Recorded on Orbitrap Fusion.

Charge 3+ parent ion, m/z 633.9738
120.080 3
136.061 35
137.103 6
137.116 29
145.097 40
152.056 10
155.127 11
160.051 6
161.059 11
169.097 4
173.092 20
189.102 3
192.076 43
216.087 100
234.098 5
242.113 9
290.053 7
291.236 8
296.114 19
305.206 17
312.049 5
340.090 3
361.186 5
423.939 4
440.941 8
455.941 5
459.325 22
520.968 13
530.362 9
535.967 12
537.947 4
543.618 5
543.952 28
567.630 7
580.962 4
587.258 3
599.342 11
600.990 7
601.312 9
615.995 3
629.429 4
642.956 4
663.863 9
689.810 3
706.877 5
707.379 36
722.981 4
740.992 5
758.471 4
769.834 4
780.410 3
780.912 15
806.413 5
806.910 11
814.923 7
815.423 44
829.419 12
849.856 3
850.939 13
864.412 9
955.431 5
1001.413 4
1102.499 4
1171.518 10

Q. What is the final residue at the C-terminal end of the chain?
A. Lysine, K.

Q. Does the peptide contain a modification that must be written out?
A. Yes, phosphorylation on S3, a heavy SILAC label on R8, a heavy SILAC label on K16 and a heavy SILAC label on K17.

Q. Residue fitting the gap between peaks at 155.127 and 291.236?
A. A residue mass of 136.109, that of lysine (K) with a heavy SILAC label, matches the observed gap of 136.109.

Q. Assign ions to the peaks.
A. Imm-F 120.080 | y1-18 137.116 | a2 145.097 | y1 155.127 | b2 173.092 | b3-98 242.113 | y2 291.236 | internal PAK(+8.01) 305.206 | b3 340.090 | y4 459.325 | y5 530.362 | b11-98^2 587.258 | y11^2 599.342 | p-98^3 601.312 | y6 629.429 | y12^2 663.863 | y13^2 707.379 | y7 758.471 | y14^2 780.912 | y15-98^2 815.423 | y16-98^2 850.939 | y15^2 864.412

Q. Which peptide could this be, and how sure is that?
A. TAS(+79.97)FSESR(+10.01)ADEVAPAK(+8.01)K(+8.01), probability 0.99

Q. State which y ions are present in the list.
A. y1, y2, y4, y5, y6, y7, y11, y12, y13, y14 and y15.

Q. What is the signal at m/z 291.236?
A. Ion y2 is the peak at m/z 291.236: the last 2 residues (KK), charge 1+.

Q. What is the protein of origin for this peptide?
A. ATP-citrate synthase (ACLY, P53396), residues 453 to 469.

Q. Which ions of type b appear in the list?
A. b2 and b3.